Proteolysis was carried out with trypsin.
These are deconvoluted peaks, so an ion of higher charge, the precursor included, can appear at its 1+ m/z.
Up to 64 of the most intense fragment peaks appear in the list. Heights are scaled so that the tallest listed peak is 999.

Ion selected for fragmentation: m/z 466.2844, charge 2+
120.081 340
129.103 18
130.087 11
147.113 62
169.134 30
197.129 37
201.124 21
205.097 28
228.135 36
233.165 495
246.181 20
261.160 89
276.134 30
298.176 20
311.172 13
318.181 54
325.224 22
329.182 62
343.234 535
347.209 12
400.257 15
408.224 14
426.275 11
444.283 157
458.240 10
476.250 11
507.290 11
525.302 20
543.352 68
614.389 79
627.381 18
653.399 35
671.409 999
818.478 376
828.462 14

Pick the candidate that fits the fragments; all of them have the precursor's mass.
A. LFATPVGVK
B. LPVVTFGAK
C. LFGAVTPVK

Answer C: LFGAVTPVK.

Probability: 0.99
Marked peaks: 120.081 is imm(F) | 129.103 is y1-18 | 130.087 is y1-17 | 147.113 is y1 | 169.134 is int. PV-28 | 197.129 is int. PV | 201.124 is int. VT | 205.097 is int. FG | 228.135 is int. GAV | 233.165 is a2 | 246.181 is y2 | 261.160 is b2 | 276.134 is int. FGA | 298.176 is int. VTP | 318.181 is b3 | 325.224 is y3-18 | 329.182 is int. GAVT | 343.234 is y3 | 426.275 is y4-18 | 444.283 is y4 | 543.352 is y5 | 614.389 is y6 | 653.399 is y7-18 | 671.409 is y7 | 818.478 is y8